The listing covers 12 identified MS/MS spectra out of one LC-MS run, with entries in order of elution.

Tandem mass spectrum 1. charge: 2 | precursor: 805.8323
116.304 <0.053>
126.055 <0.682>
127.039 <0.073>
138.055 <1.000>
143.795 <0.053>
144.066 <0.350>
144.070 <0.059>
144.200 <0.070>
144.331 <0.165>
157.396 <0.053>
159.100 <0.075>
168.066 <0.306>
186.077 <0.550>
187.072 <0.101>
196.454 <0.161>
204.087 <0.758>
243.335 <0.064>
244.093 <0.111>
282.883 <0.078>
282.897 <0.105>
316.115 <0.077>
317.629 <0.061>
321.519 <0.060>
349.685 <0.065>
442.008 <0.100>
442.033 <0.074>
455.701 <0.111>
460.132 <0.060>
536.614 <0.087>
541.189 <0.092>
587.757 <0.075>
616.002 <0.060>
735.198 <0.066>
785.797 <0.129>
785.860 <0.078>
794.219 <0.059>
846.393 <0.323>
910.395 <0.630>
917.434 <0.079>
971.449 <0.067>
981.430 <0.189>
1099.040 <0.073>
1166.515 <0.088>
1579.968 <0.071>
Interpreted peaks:
| m/z | ion |
|---|---|
| 910.395 | y8 |
| 455.701 | y8++ |
| 981.430 | y9 +A |
| 1166.515 | y12 +GGA |
| 316.115 | b3 +EEG |
| 846.393 | y8-CH4SO |
| 917.434 | y9-CH4SO |
| 541.189 | b6-H2O |
Best hit: EEGEGGAAPSTSTM(ox)DR [90%]
Error: -1.6 ppm
Matched intensity: 21%
Taxon: Sparus aurata
Observed mass: 1609.650 Da
Order taken from the database: E1-G3, G5-A7, P9-R16

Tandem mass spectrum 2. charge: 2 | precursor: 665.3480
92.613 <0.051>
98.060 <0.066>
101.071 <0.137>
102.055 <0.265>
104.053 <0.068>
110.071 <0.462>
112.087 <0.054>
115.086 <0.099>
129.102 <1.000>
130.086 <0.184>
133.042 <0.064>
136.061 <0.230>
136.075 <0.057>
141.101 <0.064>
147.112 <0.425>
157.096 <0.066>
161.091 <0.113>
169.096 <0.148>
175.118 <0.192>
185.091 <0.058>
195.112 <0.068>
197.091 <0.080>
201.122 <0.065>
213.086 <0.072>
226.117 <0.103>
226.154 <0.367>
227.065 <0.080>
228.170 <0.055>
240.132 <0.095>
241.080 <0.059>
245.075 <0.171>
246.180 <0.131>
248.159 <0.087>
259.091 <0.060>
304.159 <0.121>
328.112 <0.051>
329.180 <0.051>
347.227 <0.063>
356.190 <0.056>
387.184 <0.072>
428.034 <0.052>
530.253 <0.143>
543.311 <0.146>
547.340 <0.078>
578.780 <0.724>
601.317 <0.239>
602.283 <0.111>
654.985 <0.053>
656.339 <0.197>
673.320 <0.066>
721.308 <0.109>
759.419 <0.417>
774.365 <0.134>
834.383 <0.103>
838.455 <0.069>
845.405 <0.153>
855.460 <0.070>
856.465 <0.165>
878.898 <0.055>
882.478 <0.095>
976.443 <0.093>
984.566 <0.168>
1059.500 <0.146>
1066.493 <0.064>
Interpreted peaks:
| m/z | ion |
|---|---|
| 147.112 | y1 +K |
| 246.180 | y2 +V |
| 347.227 | y3 +T |
| 547.340 | y5 +VT |
| 759.419 | y7 +PD |
| 984.566 | y9 +PK |
| 543.311 | y10++ +T |
| 245.075 | b2 +ED |
| 129.102 | y1-H2O |
| 130.086 | y1-NH3 |
| 228.170 | y2-H2O |
| 227.065 | b2-H2O |
| 328.112 | b3-H2O |
| 1066.493 | b10-H2O |
| 102.055 | a1 |
| 656.339 | precursor-H2O++ |
Best hit: EDTPKPDVTTVK [99%]
Error: -0.7 ppm
Matched intensity: 37%
Taxon: Sparus aurata
Observed mass: 1328.681 Da
Order taken from the database: E1-D2, P4-K5, P6-D7, V8-T9

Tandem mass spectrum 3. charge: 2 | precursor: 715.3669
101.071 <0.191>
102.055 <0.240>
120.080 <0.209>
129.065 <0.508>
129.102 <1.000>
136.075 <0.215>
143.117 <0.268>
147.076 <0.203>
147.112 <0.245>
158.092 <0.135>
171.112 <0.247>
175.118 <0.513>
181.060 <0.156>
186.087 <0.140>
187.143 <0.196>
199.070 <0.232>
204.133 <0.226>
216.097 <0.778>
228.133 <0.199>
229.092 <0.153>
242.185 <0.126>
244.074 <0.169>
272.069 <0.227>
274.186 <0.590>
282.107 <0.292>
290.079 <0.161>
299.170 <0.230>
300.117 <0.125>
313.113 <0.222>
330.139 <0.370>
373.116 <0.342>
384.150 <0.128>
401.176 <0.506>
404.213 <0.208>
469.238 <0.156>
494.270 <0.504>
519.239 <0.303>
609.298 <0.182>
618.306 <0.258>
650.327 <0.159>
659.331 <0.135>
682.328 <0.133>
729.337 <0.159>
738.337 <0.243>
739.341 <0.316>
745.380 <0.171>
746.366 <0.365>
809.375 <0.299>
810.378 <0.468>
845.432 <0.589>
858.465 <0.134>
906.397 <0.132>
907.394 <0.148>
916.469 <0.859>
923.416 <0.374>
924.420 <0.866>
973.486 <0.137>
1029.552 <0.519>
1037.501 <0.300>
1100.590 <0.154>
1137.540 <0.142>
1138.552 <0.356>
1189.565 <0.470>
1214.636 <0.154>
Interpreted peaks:
| m/z | ion |
|---|---|
| 147.112 | y1 +K |
| 204.133 | y2 +G |
| 404.213 | y4 +AE |
| 519.239 | y5 +D |
| 618.306 | y6 +V |
| 746.366 | y7 +Q |
| 845.432 | y8 +V |
| 916.469 | y9 +A |
| 1029.552 | y10 +L |
| 1100.590 | y11 +A |
| 1214.636 | y12 +N |
| 216.097 | b2 +TN |
| 330.139 | b3 +N |
| 401.176 | b4 +A |
| 129.102 | y1-H2O |
| 729.337 | y7-NH3 |
| 199.070 | b2-NH3 |
| 313.113 | b3-NH3 |
| 384.150 | b4-NH3 |
| 299.170 | internal NAL |
| 101.071 | imm(Q) |
| 102.055 | imm(E) |
Best hit: TNNALAVQVDAEGK [99%]
Error: -1.1 ppm
Matched intensity: 42%
Taxon: Sparus aurata
Observed mass: 1428.719 Da
Order taken from the database: T1-N2, A11-E12

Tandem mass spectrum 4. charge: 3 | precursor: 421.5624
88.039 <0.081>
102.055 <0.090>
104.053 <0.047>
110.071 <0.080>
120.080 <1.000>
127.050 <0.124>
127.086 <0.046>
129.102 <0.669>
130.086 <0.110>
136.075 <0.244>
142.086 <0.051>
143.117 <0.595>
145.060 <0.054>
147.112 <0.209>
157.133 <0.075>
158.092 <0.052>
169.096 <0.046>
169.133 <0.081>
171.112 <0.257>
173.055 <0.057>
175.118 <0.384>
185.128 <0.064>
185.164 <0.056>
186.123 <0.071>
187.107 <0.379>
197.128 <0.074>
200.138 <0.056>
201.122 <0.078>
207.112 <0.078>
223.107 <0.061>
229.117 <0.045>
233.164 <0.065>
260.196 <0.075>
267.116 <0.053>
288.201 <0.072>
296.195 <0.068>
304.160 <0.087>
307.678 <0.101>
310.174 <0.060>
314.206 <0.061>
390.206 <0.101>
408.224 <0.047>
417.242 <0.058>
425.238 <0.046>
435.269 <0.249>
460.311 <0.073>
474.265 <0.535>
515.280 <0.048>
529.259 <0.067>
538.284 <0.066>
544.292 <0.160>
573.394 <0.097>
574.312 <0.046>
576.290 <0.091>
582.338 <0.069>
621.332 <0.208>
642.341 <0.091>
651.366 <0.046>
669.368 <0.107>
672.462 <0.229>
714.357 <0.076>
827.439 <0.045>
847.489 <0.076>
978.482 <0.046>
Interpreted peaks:
| m/z | ion |
|---|---|
| 175.118 | y1 +R |
| 304.160 | y2 +E |
| 417.242 | y3 +L |
| 474.265 | y4 +G |
| 621.332 | y5 +F |
| 978.482 | y8 +DEL |
| 529.259 | b5 |
| 642.341 | b6 +L |
| 158.092 | y1-NH3 |
| 129.102 | a2 |
| 88.039 | imm(D) |
| 102.055 | imm(E) |
| 120.080 | imm(F) |
Best hit: VGKDELFGLER [99%]
Error: -1.0 ppm
Matched intensity: 39%
Taxon: Sparus aurata
Observed mass: 1261.665 Da
Order taken from the database: V1-K3, D4-E5

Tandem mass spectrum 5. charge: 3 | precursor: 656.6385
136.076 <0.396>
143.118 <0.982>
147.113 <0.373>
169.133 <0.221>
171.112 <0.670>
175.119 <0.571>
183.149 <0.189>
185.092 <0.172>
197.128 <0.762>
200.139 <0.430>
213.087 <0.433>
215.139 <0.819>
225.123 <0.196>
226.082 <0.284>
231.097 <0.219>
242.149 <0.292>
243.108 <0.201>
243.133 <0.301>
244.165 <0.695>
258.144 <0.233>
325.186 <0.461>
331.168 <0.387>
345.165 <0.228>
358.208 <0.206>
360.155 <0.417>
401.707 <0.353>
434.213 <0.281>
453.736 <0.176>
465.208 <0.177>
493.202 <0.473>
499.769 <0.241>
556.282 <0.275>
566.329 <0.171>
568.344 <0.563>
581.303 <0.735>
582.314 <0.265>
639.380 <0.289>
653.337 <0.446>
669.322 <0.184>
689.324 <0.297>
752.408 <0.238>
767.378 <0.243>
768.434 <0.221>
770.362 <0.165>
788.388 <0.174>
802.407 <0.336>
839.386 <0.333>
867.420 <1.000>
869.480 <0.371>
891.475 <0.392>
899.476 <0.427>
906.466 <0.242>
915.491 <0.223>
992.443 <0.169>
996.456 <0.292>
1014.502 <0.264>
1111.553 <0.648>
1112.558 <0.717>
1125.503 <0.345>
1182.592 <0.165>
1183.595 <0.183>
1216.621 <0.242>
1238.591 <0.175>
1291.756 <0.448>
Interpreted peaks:
| m/z | ion |
|---|---|
| 175.119 | y1 +R |
| 669.322 | y5 |
| 770.362 | y6 +T |
| 867.420 | y7 +P |
| 434.213 | y7++ |
| 996.456 | y8 +E |
| 1125.503 | y9 +E |
| 1238.591 | y10 +L |
| 243.108 | b2 +NQ |
| 226.082 | b2-NH3 |
Best hit: NQQDMLLEEPTNGWHR [99%]
Error: -1.0 ppm
Matched intensity: 15%
Taxon: Sparus aurata
Observed mass: 1966.894 Da
Order taken from the database: N1-Q2, Q3-L6, N12-H15

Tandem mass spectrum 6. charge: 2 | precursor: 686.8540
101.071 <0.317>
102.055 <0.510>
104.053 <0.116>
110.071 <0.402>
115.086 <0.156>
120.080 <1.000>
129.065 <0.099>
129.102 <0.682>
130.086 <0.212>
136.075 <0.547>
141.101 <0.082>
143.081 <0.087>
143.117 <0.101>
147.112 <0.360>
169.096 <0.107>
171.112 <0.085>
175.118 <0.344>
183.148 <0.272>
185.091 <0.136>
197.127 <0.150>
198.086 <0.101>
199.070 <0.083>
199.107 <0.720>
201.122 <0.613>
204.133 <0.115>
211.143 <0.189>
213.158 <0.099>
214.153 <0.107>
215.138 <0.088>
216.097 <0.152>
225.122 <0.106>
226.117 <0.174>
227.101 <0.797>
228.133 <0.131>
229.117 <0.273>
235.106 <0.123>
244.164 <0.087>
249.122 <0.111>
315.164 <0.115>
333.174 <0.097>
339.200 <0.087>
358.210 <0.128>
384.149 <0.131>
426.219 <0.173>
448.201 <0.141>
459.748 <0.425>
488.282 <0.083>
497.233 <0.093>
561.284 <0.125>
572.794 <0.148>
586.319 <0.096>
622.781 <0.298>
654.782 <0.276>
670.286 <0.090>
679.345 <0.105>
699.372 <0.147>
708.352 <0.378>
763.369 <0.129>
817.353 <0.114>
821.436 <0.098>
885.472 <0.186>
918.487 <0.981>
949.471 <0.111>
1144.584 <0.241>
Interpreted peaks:
| m/z | ion |
|---|---|
| 147.112 | y1 +K |
| 204.133 | y2 +G |
| 333.174 | y3 +E |
| 448.201 | y4 +D |
| 561.284 | y5 +I |
| 708.352 | y6 +F |
| 821.436 | y7 +I |
| 918.487 | y8 +P |
| 459.748 | y8++ |
| 1144.584 | y10 +PE |
| 572.794 | y10++ |
| 229.117 | b2 +VE |
| 129.102 | y1-H2O |
| 130.086 | y1-NH3 |
| 315.164 | y3-H2O |
| 201.122 | a2 |
| 358.210 | internal PIF |
| 586.319 | internal PIFID |
| 102.055 | imm(E) |
| 120.080 | imm(F) |
Best hit: VEPEPIFIDEGK [99%]
Error: +0.9 ppm
Matched intensity: 45%
Taxon: Sparus aurata
Observed mass: 1371.693 Da
Order taken from the database: V1-E2, P3-E4

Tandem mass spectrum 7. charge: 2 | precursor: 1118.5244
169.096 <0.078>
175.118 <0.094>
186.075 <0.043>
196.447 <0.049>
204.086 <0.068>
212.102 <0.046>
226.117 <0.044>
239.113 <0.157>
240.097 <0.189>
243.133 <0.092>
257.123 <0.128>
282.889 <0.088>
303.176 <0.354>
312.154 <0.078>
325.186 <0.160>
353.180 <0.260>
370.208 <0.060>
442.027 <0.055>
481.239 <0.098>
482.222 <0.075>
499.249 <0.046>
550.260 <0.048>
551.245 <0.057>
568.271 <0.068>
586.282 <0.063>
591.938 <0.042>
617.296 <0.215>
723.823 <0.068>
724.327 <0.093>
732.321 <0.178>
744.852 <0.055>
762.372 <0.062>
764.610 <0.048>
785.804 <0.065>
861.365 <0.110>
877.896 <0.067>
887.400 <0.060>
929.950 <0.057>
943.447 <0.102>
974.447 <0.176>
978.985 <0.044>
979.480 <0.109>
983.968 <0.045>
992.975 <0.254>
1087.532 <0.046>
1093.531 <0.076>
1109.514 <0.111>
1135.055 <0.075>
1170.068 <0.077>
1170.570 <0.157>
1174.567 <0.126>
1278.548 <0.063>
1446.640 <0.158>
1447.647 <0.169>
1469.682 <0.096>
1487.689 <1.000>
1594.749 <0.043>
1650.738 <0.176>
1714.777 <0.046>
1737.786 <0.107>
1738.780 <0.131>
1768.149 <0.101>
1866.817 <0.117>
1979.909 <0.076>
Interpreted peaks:
| m/z | ion |
|---|---|
| 175.118 | y1 +R |
| 303.176 | y2 +Q |
| 617.296 | y5 +QAD |
| 732.321 | y6 +D |
| 861.365 | y7 +E |
| 974.447 | y8 +L |
| 1087.532 | y9 +I |
| 1174.567 | y10 +S |
| 1487.689 | y13 +PTD |
| 1650.738 | y14 +Y |
| 1737.786 | y15 +S |
| 1866.817 | y16 +E |
| 1979.909 | y17 +I |
| 257.123 | b2 +QQ |
| 370.208 | b3 +I |
| 499.249 | b4 +E |
| 586.282 | b5 +S |
| 1469.682 | y13-H2O |
| 239.113 | b2-H2O |
| 240.097 | b2-NH3 |
| 353.180 | b3-NH3 |
| 481.239 | b4-H2O |
| 482.222 | b4-NH3 |
| 568.271 | b5-H2O |
| 1109.514 | precursor-H2O++ |
| 243.133 | internal IE |
| 1738.780 | y15 13C |
Best hit: QQIESYPTDSILEDQADQR [99%]
Error: +2.3 ppm
Matched intensity: 60%
Taxon: Sparus aurata
Observed mass: 2235.034 Da
Order taken from the database: P7-D9, Q15-D17

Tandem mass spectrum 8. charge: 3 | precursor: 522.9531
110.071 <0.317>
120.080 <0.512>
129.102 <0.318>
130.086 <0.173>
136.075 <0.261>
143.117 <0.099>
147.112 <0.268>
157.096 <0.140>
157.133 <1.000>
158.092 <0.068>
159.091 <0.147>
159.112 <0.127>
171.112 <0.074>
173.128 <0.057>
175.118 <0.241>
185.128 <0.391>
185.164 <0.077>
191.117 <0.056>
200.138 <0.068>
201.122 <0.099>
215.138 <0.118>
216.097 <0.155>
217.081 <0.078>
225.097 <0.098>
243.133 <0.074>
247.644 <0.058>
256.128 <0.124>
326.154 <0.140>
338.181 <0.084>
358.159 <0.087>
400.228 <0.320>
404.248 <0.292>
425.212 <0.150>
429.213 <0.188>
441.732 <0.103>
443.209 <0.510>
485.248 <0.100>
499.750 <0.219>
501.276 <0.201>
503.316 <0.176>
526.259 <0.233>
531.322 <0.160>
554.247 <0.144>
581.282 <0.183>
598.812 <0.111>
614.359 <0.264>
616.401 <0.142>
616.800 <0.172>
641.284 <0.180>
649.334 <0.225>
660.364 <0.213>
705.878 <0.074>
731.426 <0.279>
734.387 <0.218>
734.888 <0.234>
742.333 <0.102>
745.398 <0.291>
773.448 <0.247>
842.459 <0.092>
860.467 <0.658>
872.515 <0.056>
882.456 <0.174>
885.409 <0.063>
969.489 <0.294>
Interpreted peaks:
| m/z | ion |
|---|---|
| 175.118 | y1 +R |
| 400.228 | y4 +PAG |
| 501.276 | y5 +T |
| 614.359 | y6 +L |
| 745.398 | y7 +M |
| 882.456 | y8 +H |
| 441.732 | y8++ |
| 969.489 | y9 +S |
| 485.248 | y9++ |
| 598.812 | y11++ +NI |
| 649.334 | y12++ +T |
| 705.878 | y13++ +L |
| 734.387 | y14++ +G |
| 157.096 | b2 +VG |
| 158.092 | y1-NH3 |
| 129.102 | a2 |
| 338.181 | internal ISH |
| 110.071 | imm(H) |
| 734.888 | y14++ 13C |
Best hit: VGLTNISHMLTPAGR [99%]
Error: +1.7 ppm
Matched intensity: 30%
Taxon: Sparus aurata
Observed mass: 1565.837 Da
Order taken from the database: N5-I6, P12-G14

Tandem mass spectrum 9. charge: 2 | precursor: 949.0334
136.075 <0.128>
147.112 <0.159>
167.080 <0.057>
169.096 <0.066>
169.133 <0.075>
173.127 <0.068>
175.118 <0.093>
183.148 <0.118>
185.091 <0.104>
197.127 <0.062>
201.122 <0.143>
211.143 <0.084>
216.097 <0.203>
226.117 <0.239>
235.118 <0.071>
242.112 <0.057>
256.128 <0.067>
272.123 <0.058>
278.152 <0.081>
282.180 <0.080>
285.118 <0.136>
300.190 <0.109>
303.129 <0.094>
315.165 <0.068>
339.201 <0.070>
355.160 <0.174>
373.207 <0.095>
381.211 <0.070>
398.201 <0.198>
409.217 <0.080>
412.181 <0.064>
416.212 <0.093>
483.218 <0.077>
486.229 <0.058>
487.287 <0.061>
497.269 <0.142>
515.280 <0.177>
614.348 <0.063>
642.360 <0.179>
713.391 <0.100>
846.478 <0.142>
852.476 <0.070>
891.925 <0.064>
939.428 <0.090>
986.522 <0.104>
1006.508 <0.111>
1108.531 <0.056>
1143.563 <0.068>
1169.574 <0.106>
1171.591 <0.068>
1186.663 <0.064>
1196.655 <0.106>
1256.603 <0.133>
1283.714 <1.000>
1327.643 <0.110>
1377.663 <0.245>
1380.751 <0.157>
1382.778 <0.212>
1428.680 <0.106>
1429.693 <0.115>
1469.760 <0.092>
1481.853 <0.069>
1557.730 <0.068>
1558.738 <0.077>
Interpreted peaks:
| m/z | ion |
|---|---|
| 147.112 | y1 +K |
| 1186.663 | y12 |
| 1283.714 | y13 +P |
| 642.360 | y13++ |
| 1382.778 | y14 +V |
| 1481.853 | y15 +V |
| 216.097 | b2 +SQ |
| 303.129 | b3 +S |
| 416.212 | b4 +L |
| 515.280 | b5 +V |
| 614.348 | b6 +V |
| 285.118 | b3-H2O |
| 398.201 | b4-H2O |
| 497.269 | b5-H2O |
| 487.287 | a5 |
| 282.180 | internal SLV-H2O |
| 300.190 | internal SLV |
| 381.211 | internal PPVS |
Best hit: SQSLVVPPVSASTVLSPTK [90%]
Error: -2.4 ppm
Matched intensity: 41%
Taxon: Sparus aurata
Observed mass: 1896.052 Da
Order taken from the database: S1-Q2, P8-T18
Likely co-fragmented peptide: LPQETASYC(cam)PLQVSFR/2 at m/z 948.47, with y1 175.118, b2 211.143, b3 339.201, y3 409.217, y7 846.478, y8 1006.508, y9 1169.574, y10 1256.603, y11 1327.643, y12 1428.680, y13 1557.730

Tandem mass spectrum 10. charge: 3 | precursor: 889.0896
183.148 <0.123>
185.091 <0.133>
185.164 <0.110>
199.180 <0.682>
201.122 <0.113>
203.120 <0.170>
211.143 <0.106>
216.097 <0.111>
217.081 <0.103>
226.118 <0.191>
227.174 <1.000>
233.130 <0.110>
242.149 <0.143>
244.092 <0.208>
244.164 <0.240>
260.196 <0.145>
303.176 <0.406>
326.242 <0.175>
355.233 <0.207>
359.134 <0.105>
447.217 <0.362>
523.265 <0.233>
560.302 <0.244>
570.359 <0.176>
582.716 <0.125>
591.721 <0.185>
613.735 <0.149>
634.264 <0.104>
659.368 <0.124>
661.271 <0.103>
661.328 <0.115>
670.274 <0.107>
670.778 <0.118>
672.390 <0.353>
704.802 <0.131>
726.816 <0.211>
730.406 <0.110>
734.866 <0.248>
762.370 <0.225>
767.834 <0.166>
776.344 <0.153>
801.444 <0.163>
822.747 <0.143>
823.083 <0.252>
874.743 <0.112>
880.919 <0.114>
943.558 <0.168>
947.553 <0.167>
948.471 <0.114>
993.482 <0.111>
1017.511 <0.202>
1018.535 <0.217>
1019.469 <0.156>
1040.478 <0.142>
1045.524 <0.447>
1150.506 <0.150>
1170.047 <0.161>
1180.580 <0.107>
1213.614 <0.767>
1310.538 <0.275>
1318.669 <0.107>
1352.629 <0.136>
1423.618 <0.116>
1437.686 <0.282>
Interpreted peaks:
| m/z | ion |
|---|---|
| 260.196 | y2 +IK |
| 672.390 | y6 |
| 947.553 | y8 +FK |
| 1437.686 | y12 |
| 1040.478 | y18++ |
| 227.174 | b2 +LL |
| 326.242 | b3 +V |
| 199.180 | a2 |
Best hit: LLVMEDENANVDEMDFKPDTVIK [90%]
Error: -7.2 ppm
Matched intensity: 23%
Taxon: Sparus aurata
Observed mass: 2664.247 Da
Order taken from the database: M4-E5, D6-V11, D12-D15, F16-K17, P18-V21, I22-K23
Likely co-fragmented peptide: ISQSQSVFGSGSFGDYSEAAVIGNEK/3 at m/z 888.75, with b2 201.122, y4 447.217, y5 560.302, y6 659.368, y7 730.406, y8 801.444, y10 1017.511, y11 1180.580, y13 1352.629

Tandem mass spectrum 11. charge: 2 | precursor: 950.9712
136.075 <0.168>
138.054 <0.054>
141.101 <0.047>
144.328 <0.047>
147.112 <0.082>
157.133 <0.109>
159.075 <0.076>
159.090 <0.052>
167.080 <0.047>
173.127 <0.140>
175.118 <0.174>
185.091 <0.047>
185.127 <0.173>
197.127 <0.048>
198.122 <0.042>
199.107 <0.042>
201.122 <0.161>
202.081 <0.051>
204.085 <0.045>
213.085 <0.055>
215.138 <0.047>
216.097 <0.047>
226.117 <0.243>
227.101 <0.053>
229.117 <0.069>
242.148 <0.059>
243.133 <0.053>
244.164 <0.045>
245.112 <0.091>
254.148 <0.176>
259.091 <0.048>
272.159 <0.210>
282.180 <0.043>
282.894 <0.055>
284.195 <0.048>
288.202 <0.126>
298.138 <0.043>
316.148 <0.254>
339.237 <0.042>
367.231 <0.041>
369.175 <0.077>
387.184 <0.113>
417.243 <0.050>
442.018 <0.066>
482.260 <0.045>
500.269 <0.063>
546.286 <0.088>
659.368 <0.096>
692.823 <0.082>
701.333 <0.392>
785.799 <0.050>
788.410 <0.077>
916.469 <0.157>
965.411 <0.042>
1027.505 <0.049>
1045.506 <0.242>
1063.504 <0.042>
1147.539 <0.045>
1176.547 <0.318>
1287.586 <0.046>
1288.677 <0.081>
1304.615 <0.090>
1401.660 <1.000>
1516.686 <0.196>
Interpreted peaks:
| m/z | ion |
|---|---|
| 175.118 | y1 +R |
| 288.202 | y2 +I |
| 417.243 | y3 +E |
| 546.286 | y4 +E |
| 659.368 | y5 +I |
| 788.410 | y6 +E |
| 916.469 | y7 +Q |
| 1045.506 | y8 +E |
| 1176.547 | y9 +M |
| 1304.615 | y10 +Q |
| 1401.660 | y11 +P |
| 701.333 | y11++ |
| 1516.686 | y12 +D |
| 185.127 | b2 +LA |
| 272.159 | b3 +S |
| 500.269 | b5 +LD |
| 1027.505 | y8-H2O |
| 1287.586 | y10-NH3 |
| 692.823 | y11-NH3++ |
| 254.148 | b3-H2O |
| 367.231 | b4-H2O |
| 482.260 | b5-H2O |
| 157.133 | a2 |
| 244.164 | a3 |
| 159.075 | internal AS |
| 173.127 | internal SL-CO |
| 185.091 | internal DP-CO |
| 198.122 | internal PQ-CO |
| 201.122 | internal SL |
| 213.085 | internal DP |
| 215.138 | internal EI-CO |
| 226.117 | internal PQ |
| 229.117 | internal LD |
| 243.133 | internal EI |
| 259.091 | internal EE |
| 298.138 | internal SLD-H2O |
| 316.148 | internal SLD |
| 387.184 | internal ASLD |
Best hit: LASLDPQMEQEIEEIR [99%]
Error: +1.6 ppm
Matched intensity: 78%
Observed mass: 1899.928 Da
Order taken from the database: L1-A2

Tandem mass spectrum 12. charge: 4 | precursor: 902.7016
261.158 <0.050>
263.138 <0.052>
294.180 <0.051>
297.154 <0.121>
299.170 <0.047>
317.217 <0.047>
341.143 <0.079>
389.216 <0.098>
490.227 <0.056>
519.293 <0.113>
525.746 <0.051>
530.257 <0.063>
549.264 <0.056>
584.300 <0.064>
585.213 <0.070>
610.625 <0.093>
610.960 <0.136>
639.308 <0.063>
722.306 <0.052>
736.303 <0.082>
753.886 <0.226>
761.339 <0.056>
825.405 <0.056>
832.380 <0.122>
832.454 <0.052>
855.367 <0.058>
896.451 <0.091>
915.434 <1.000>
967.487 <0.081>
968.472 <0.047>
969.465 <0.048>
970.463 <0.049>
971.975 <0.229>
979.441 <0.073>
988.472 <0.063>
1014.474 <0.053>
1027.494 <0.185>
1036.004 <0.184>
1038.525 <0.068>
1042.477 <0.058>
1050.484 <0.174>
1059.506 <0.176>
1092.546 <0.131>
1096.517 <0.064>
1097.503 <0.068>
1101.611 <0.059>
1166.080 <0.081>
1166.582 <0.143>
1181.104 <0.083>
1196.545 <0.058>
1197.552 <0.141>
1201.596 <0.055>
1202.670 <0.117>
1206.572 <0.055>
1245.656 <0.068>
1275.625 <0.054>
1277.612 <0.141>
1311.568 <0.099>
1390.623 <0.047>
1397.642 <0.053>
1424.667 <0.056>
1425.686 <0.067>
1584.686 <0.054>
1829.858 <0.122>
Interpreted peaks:
| m/z | ion |
|---|---|
| 519.293 | y4 |
| 832.454 | y7 +VVD |
| 1245.656 | y11 |
| 1829.858 | y16 |
| 915.434 | y16++ |
| 610.625 | y16+++ |
| 971.975 | y17++ +I |
| 1036.004 | y18++ +Q |
| 1092.546 | y19++ +I |
| 1166.080 | y20++ +F |
| 1201.596 | y21++ +A |
| 825.405 | b8 |
| 988.472 | b9 +Y |
| 1059.506 | b10 +A |
| 1206.572 | b11 +F |
| 1277.612 | b12 +A |
| 1424.667 | b13 +F |
| 1027.494 | y18-NH3++ |
| 970.463 | b9-H2O |
| 1042.477 | b10-NH3 |
| 261.158 | internal FI |
| 297.154 | internal PAQ |
| 341.143 | internal PQD |
| 389.216 | internal FIQ |
| 585.213 | internal PQDED |
| 610.960 | y16+++ 13C |
| 1166.582 | y20++ 13C |
Best hit: NLPAQATEYAFAFIQIPQDEDARADVVDC(cam)IVK [90%]
Error: +3.0 ppm
Matched intensity: 57%
Taxon: Sparus aurata
Observed mass: 3606.777 Da
Order taken from the database: N1-E8, P17-D21, A22-D25, V26-D28, C29-K32

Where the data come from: Organism(s): Sparus aurata. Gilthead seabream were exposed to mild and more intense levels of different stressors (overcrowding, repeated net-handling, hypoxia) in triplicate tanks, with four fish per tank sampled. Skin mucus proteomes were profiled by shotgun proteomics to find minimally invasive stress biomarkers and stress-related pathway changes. The sample was digested using trypsin. The mass spectrometer was Q Exactive.